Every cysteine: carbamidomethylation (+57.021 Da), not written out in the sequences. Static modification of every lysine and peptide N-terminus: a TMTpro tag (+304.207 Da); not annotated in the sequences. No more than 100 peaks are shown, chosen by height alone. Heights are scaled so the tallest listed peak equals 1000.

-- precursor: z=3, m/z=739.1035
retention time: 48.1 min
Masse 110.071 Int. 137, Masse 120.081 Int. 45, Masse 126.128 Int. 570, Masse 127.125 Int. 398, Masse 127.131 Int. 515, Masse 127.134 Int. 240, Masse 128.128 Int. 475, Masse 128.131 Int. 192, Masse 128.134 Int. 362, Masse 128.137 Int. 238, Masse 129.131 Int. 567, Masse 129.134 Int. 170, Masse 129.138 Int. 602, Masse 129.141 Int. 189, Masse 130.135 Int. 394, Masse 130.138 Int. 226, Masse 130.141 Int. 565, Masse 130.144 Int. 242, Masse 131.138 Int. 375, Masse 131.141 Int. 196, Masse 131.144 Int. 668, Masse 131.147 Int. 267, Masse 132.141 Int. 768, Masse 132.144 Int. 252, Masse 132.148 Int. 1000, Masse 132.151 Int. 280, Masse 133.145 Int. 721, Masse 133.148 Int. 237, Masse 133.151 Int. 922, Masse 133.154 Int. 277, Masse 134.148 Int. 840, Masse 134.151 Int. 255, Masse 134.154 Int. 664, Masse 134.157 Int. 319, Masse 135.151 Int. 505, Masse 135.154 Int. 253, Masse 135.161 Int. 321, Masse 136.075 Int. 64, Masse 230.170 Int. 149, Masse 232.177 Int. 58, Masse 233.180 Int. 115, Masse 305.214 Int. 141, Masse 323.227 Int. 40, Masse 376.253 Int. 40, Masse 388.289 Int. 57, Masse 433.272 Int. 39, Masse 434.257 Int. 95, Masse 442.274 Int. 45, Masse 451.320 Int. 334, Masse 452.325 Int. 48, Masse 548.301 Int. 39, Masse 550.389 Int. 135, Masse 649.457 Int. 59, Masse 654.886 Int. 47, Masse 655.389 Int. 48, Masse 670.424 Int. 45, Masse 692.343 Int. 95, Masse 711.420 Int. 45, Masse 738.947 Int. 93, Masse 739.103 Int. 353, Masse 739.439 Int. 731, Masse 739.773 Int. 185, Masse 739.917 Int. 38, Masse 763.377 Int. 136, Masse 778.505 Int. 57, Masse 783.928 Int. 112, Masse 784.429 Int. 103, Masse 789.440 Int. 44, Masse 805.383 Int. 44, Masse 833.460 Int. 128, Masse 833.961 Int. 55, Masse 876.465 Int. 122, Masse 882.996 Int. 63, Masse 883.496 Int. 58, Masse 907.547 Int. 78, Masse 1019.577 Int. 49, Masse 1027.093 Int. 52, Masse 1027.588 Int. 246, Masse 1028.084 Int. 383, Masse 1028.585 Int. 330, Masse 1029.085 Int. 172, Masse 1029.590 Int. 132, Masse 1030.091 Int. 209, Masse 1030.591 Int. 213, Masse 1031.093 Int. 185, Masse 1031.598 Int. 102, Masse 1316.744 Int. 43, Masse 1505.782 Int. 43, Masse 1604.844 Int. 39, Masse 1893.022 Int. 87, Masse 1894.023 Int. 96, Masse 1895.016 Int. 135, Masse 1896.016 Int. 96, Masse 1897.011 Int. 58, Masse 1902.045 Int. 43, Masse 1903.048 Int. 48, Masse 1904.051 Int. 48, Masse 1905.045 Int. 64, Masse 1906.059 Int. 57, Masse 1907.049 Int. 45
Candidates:
1. EEEAIKEEVVK (secure)
Explained intensity: 82%
Bond coverage: 9 of 10
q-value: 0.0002
Protein's organism: Homo sapiens
Measured neutral mass: 2214.289 Da
Stretches of unproven order: none
Assigned peaks:
126.13 reporter
127.13 reporter
127.13 reporter
127.13 reporter
128.13 reporter
128.13 reporter
128.13 reporter
128.14 reporter
129.13 reporter
129.13 reporter
129.14 reporter
129.14 reporter
130.14 reporter
130.14 reporter
130.14 reporter
130.14 reporter
131.14 reporter
131.14 reporter
131.14 reporter
131.15 reporter
132.14 reporter
132.14 reporter
132.15 reporter
132.15 reporter
133.15 reporter
133.15 reporter
133.15 reporter
133.15 reporter
134.15 reporter
134.15 reporter
134.15 reporter
134.16 reporter
135.15 reporter
135.15 reporter
135.16 reporter
305.21 tag ion
434.26 b_1
451.32 y_1
452.33 y_1 M+1
550.39 y_2
649.46 y_3
654.89 b_6++
655.39 b_6++ M+1
670.42 y_6++
692.34 b_3
739.10 precursor+++
739.44 precursor+++ M+1
739.77 precursor+++ M+2
763.38 b_4
778.51 y_4
783.93 b_8++
784.43 b_8++ M+1
833.46 b_9++
833.96 b_9++ M+1
876.47 b_5
883.00 b_10++
883.50 b_10++ M+1
907.55 y_5

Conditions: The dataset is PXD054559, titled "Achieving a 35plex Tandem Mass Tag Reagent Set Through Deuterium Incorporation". The sample was sourced from Homo sapiens. Sample details: material: cells. Digestion of the proteins employed trypsin. The spectra were recorded with HCD fragmentation.